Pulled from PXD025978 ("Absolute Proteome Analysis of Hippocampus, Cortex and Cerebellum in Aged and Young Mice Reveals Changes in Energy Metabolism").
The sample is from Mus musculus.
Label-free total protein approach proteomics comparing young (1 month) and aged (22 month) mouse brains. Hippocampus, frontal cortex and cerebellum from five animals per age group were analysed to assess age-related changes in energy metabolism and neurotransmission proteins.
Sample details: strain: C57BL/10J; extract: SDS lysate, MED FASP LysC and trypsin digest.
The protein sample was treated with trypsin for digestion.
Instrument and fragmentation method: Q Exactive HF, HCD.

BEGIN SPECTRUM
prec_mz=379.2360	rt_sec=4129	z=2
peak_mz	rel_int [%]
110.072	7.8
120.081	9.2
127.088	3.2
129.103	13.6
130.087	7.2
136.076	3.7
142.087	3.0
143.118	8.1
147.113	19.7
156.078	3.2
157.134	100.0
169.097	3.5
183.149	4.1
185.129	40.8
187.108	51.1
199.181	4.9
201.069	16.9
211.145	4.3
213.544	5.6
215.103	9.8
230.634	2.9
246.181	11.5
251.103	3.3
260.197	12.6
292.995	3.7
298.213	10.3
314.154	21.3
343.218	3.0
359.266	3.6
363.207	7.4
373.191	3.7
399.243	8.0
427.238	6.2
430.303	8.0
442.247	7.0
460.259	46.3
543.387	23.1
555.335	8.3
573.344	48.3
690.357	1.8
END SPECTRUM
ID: AILPCIK
Probability correct: 50%
Other candidates: AIIPCIK - 50%
Peak assignments, assuming the first:
ion	m/z
y1	147.113
y2	260.197
y3	363.207
y4	460.259
y4²⁺	230.634
y5	573.344
b2	185.129
b3	298.213
y1-H2O	129.103
y1-NH3	130.087
y4-H2O	442.247
a2	157.134
int(LP-CO)	183.149
int(PC)	201.069
int(LP)	211.145
int(LPC)	314.154
int(ILPC)	427.238